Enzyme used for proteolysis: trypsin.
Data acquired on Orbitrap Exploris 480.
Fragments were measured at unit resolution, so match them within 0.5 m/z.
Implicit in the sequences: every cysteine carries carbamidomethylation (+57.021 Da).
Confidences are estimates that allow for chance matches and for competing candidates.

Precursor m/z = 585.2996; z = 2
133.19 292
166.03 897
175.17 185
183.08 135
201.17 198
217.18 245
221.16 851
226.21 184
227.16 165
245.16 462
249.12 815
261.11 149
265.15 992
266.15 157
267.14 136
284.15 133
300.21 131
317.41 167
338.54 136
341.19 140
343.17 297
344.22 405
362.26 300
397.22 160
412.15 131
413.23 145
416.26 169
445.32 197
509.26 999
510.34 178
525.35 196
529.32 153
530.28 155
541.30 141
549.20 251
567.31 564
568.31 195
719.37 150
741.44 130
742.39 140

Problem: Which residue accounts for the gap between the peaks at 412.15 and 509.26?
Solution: The difference is 97.11, which corresponds to proline (P), residue mass 97.05.

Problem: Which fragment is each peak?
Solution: y1 +M[+15.9949] at 166.03, y2 +V at 265.15, y3 +F at 412.15, y4 +P at 509.26, b2 +TF at 249.12, b3 +L at 362.26, b3-H2O at 344.22, a2 at 221.16, y4 isotope at 510.34

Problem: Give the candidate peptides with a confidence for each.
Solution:
1) TFLLGEPFVM[+15.9949] - very strong, 99%

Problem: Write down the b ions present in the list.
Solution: b2 and b3.

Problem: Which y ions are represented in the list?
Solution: y1, y2, y3 and y4.

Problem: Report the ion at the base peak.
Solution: You are looking at y4 at m/z 509.26, which corresponds to the last 4 residues (PFVM), charge 1+.

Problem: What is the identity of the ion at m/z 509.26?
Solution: m/z 509.26 is assigned as y4, that is, the last 4 residues (PFVM), charge 1+.